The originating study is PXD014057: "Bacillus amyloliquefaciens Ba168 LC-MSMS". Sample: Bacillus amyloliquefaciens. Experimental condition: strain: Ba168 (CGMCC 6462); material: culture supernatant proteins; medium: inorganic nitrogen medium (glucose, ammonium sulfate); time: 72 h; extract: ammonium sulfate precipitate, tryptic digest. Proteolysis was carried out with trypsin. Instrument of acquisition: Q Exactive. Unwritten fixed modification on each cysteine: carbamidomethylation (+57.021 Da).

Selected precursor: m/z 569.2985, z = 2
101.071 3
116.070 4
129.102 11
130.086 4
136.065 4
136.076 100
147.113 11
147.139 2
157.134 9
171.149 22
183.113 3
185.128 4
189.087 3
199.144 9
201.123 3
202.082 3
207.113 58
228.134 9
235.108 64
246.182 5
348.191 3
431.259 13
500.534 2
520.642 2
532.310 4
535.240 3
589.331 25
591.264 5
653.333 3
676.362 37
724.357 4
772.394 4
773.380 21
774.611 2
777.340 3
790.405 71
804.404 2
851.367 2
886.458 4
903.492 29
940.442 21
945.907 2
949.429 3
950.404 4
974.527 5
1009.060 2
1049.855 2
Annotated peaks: 101.071 imm Q, 129.102 y1-18, 130.086 y1-17, 136.076 imm Y, 147.113 y1, 157.134 int. AI-28, 185.128 int. AI, 202.082 int. NS, 207.113 a2, 228.134 int. IN, 235.108 b2, 246.182 y2, 348.191 b3, 431.259 y4, 532.310 y5, 589.331 y6, 676.362 y7, 772.394 y8-18, 773.380 y8-17, 790.405 y8, 886.458 y9-17, 903.492 y9, 974.527 y10
Rank 1: YAINSGTGQVK, 0.99
Elemental formula: C49H80N14O17; Calculated mass: 1136.5826 Da; Matched intensity: 82%; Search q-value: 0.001; Order not shown by the fragments: G8-Q9